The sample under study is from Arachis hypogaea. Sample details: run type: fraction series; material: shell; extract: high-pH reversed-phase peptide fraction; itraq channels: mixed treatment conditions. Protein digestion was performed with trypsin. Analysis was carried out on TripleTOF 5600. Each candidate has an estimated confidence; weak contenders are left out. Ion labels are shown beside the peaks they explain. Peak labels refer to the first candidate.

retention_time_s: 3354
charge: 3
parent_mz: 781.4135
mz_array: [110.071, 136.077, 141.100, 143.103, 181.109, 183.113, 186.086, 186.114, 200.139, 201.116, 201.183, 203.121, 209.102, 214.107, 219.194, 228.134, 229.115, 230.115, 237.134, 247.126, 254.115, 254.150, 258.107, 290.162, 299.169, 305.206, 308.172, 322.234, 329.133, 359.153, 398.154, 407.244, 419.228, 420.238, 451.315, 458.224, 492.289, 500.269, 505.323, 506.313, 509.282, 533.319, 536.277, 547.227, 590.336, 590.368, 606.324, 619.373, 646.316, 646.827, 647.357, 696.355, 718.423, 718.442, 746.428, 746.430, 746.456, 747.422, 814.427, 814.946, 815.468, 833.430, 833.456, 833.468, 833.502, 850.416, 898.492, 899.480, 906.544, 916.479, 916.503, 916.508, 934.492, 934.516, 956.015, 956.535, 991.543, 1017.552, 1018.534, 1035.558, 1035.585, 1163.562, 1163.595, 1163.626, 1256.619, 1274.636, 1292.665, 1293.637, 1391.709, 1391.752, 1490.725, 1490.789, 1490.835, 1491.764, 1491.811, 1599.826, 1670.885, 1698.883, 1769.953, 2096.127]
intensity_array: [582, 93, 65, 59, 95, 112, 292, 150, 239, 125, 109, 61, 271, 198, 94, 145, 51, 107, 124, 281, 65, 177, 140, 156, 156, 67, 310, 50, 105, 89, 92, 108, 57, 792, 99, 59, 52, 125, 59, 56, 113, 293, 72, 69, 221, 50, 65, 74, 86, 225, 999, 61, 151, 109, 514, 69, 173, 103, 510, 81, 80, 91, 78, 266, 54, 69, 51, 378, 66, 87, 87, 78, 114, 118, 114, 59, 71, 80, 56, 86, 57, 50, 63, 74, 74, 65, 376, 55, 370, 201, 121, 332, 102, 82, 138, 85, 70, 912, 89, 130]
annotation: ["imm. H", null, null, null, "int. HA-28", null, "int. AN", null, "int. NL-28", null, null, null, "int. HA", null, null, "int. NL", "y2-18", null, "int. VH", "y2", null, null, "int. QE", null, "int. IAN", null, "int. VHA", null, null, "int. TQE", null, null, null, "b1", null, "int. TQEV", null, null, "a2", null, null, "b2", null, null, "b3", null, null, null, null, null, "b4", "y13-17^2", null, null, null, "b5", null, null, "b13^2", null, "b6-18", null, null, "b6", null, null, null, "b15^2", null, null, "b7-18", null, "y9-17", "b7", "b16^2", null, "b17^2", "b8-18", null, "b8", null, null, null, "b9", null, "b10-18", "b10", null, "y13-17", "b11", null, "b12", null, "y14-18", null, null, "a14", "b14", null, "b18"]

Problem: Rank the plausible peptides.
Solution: (itraq8)-DLGGVSTTQEVVHAVIANLD
Chance of being right: 99%
Close rivals: none found

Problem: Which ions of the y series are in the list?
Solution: y2.

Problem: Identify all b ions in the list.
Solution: b1, b2, b3, b4, b5, b6, b7, b8, b9, b10, b11, b12, b13, b14, b15, b16, b17 and b18.

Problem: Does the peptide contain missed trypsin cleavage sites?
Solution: No missed sites.